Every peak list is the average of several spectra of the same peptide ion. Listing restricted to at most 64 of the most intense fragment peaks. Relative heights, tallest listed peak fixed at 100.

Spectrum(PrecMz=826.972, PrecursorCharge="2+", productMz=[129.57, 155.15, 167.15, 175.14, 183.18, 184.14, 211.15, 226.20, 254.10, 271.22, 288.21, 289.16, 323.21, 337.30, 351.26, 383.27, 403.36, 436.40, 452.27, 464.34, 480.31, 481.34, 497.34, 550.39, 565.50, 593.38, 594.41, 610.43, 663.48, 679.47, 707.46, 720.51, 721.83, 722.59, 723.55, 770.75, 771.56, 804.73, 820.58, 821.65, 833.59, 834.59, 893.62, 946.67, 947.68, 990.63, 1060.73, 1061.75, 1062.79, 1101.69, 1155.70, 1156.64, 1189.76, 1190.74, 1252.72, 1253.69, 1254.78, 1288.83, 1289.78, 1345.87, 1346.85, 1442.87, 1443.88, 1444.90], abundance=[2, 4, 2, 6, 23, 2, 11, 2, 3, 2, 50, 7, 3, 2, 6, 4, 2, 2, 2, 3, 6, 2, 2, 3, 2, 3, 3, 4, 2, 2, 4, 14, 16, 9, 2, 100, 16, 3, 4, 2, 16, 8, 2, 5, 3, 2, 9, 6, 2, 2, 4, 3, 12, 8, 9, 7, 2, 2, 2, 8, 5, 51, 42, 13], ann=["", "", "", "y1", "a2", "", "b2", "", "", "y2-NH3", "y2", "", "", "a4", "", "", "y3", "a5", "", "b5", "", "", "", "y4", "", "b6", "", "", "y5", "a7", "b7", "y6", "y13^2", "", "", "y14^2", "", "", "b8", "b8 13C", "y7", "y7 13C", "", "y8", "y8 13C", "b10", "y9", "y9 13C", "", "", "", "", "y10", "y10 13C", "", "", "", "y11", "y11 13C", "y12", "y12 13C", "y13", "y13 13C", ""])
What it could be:
- LPPGVENILGIFDLR [very high, 99%]
Modified residues: none; Chemical formula: C77H125N19O21; Theoretical neutral mass: 1651.9297 Da; Share of listed intensity explained: 77%; Bond coverage: 14 of 14; Order not shown by the fragments: none

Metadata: The sample analysed here came from Zea mays. Acquired with HCD fragmentation. Fragments were measured at unit resolution, so match them within 0.5 m/z.